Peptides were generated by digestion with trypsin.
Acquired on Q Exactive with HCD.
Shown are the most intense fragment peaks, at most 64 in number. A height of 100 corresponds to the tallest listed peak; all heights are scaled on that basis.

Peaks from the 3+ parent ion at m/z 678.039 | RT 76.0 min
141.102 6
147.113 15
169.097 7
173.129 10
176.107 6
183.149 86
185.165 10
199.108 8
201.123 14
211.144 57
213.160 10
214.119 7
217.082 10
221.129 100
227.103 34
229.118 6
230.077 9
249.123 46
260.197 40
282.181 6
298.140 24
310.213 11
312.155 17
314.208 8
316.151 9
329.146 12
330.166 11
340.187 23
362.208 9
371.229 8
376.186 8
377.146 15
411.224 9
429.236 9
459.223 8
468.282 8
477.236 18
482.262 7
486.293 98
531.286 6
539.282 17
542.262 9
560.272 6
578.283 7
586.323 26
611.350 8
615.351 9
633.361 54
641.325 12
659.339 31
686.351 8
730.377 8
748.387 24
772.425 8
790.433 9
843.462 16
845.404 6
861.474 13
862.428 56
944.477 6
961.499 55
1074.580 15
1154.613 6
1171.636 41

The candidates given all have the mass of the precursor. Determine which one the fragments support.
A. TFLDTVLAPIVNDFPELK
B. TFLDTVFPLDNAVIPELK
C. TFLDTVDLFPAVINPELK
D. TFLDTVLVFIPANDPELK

A fits best.

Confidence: confident, 99%
Explained peaks:
221.129 a2
486.293 y4
183.149 int(PI-CO)
211.144 int(PI)
862.428 y7
961.499 y8
633.361 y5
249.123 b2
1171.636 y10
260.197 y2
227.103 int(PE)
659.339 b6-H2O
586.323 y10^2+
298.140 int(DTV-H2O)
748.387 y6
340.187 int(PEL)
477.236 b4
312.155 int(LDT-H2O)
539.282 int(PIVND)
843.462 b8-H2O
1074.580 y9
147.113 y1
377.146 int(NDF)
201.123 int(TV)
861.474 b8
329.146 int(VND)
310.213 int(PIV)
330.166 int(LDT)
217.082 int(DT)
185.165 int(VL-CO)
173.129 int(TV-CO)
213.160 int(VL)
790.433 b7
615.351 y5-H2O
316.151 int(DTV)
429.236 int(LDTV)
230.077 int(ND)
362.208 b3
686.351 int(PIVNDF)
468.282 y4-H2O
459.223 b4-H2O
730.377 y6-H2O
314.208 int(TVL)
376.186 int(FLD)
199.108 int(PE-CO)
371.229 y3-H2O
772.425 b7-H2O
578.283 b5
214.119 int(VN)
169.097 int(AP)
560.272 b5-H2O
282.181 int(LAP)
141.102 int(AP-CO)
845.404 y7-NH3
944.477 y8-NH3
229.118 int(LD)
1154.613 y10-NH3